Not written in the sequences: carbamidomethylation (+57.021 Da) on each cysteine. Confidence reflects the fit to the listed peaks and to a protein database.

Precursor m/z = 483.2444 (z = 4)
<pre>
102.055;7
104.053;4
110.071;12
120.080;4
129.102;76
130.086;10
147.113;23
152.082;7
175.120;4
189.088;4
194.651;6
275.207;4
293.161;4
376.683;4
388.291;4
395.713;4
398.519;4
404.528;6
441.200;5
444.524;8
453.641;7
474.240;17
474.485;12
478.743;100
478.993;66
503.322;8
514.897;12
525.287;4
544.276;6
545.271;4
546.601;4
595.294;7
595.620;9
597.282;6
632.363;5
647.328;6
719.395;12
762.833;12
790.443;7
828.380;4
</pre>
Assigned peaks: y1 (147.113), y2 (275.207), y3 (388.291), y3^2 (194.651), y4 (503.322), y5 (632.363), y6 (719.395), y7 (790.443), y7^2 (395.713), y9^2 (525.287), y11^2 (647.328), y14^3 (546.601), b2 (293.161), b6^2 (376.683), b7^2 (441.200), b10^3 (404.528), b13^3 (514.897), b14^2 (828.380), b15^3 (595.294), y1-18 (129.102), y1-17 (130.086), b10-18^2 (597.282), b13-18^2 (762.833), a1 (152.082), prec-18^4 (478.743), prec-17^4 (478.993), imm E (102.055), imm M (104.053), imm H (110.071)
Top hit: (ac)-HLKSEDEMKASEDLKK, 0.99
PTMs: acetylation on the N-terminus; Formula: C81H136N22O30S; Monoisotopic mass: 1928.9513 Da; Bonds covered: 11 of 15; Taxon: Homo sapiens; Neutral mass: 1928.948 Da

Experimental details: In terms of species, the sample is from Homo sapiens. Protease for the digest: trypsin. For these spectra the fragmentation method was HCD.